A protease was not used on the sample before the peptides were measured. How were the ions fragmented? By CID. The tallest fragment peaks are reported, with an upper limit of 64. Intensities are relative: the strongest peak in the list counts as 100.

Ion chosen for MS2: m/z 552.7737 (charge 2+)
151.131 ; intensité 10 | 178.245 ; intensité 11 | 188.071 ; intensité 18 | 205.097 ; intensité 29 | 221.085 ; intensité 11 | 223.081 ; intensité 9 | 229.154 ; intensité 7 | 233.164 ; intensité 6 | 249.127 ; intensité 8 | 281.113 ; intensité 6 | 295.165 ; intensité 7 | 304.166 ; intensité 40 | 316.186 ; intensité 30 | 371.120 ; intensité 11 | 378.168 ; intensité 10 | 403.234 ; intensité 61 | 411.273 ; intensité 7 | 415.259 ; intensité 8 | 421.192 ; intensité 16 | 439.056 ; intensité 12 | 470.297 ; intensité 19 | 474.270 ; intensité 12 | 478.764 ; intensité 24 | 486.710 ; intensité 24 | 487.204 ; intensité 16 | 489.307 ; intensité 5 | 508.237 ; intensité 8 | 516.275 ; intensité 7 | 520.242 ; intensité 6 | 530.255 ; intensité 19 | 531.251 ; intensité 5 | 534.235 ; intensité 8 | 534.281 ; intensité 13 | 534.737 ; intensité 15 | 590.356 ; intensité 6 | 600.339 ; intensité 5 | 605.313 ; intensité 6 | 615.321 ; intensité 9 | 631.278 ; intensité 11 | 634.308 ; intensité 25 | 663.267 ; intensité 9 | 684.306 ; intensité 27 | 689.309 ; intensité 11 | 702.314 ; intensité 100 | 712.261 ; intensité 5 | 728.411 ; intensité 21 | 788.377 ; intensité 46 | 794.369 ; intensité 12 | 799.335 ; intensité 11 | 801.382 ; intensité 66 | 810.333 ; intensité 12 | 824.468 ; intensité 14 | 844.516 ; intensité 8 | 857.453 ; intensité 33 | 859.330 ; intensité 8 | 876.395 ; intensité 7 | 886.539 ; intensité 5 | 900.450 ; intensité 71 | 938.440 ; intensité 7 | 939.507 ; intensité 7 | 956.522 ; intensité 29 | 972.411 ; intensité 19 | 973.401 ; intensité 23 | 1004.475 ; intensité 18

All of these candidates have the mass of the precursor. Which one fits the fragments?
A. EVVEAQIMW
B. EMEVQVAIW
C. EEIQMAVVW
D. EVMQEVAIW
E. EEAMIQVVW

Answer: C
b and y ions that find a matching peak: 2 for A, 2 for B, 9 for C, 2 for D and 6 for E.

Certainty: 0.99
Peaks accounted for: 205.097: y1, 304.166: y2, 403.234: y3, 474.270: y4, 605.313: y5, 631.278: b5, 684.306: b6-H2O, 702.314: b6, 801.382: b7, 900.450: b8